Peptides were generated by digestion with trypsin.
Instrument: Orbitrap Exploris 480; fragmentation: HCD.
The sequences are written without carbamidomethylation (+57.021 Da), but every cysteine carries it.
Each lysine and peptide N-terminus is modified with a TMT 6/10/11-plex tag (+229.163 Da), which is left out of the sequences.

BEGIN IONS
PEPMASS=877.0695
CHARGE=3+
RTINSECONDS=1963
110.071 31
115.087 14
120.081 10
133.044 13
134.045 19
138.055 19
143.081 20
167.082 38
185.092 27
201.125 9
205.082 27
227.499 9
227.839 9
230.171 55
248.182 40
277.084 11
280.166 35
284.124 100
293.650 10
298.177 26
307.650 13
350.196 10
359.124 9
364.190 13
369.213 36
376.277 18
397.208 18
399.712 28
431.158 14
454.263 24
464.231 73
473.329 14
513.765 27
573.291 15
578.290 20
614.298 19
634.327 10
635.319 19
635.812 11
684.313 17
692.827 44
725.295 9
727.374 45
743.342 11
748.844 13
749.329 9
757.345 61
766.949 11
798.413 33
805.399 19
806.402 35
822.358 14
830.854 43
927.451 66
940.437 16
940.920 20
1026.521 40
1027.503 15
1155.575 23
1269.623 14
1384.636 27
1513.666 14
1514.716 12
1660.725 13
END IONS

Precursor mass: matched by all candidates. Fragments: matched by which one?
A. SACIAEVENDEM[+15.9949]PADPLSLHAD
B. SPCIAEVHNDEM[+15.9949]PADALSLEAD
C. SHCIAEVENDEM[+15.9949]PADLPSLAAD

Choose C, SHCIAEVENDEM[+15.9949]PADLPSLAAD. b and y ion matches: 2 for A, 3 for B and 24 for C.

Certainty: very high, 98%
Peak annotations:
110.071 → Imm-H
115.087 → internal AA-CO
133.044 → Imm-C(cam)
134.045 → y1
143.081 → internal AA
167.082 → internal PS-H2O
185.092 → internal PS
201.125 → internal SL
205.082 → y2
230.171 → whole tag
277.084 → internal EM[+15.9949]
280.166 → internal LPS-H2O
284.124 → internal PAD
298.177 → internal LPS
307.650 → b3++
364.190 → b4++
369.213 → internal PSLA
397.208 → internal PADL
399.712 → b5++
431.158 → internal M[+15.9949]PAD
454.263 → b2
464.231 → b6++
513.765 → b7++
573.291 → y6
578.290 → b8++
614.298 → b3
635.319 → b9++
684.313 → b10-NH3++
692.827 → b10++
727.374 → b4
748.844 → b11-NH3++
757.345 → b11++
798.413 → b5
822.358 → b12-NH3++
830.854 → b12++
927.451 → b6
1026.521 → b7
1155.575 → b8
1269.623 → b9
1384.636 → b10
1513.666 → b11
1660.725 → b12